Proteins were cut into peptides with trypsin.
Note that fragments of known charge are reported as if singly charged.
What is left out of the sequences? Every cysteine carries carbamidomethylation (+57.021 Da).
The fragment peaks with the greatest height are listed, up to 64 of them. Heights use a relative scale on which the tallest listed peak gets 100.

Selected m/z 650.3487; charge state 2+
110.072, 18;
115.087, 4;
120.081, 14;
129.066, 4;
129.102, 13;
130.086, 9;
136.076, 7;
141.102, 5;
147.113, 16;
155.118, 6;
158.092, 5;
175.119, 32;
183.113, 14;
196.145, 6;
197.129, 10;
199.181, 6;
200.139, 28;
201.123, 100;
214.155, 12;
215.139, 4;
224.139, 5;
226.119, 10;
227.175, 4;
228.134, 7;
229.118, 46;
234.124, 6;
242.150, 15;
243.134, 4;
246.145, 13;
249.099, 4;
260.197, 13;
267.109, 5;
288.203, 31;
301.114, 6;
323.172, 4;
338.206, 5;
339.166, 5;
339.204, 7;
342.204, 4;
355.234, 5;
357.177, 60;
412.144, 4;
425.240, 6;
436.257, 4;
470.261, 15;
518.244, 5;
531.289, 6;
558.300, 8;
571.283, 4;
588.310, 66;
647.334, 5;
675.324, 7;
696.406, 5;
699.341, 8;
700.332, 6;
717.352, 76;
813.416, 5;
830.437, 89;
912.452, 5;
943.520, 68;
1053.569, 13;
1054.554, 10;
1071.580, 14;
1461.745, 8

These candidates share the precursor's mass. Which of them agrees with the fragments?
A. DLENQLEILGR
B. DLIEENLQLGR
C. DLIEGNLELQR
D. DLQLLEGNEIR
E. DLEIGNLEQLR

D fits best.

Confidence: secure
Explained peaks: {"158.09": "y1-NH3+", "175.12": "y1+", "199.18": "LL-CO internal", "201.12": "a2+", "214.16": "LQ-CO internal", "215.14": "LE-CO internal", "227.18": "LL internal", "229.12": "b2+", "242.15": "LQ internal", "243.13": "LE internal", "288.20": "y2+", "301.11": "EGN internal", "339.17": "b3-H2O+", "355.23": "LQL internal", "357.18": "b3+", "470.26": "b4+", "531.29": "y4+", "571.28": "y5-NH3+", "588.31": "y5+", "699.34": "y6-H2O+", "700.33": "y6-NH3+", "717.35": "y6+", "813.42": "y7-NH3+", "830.44": "y7+", "943.52": "y8+", "1053.57": "y9-H2O+", "1054.55": "y9-NH3+", "1071.58": "y9+"}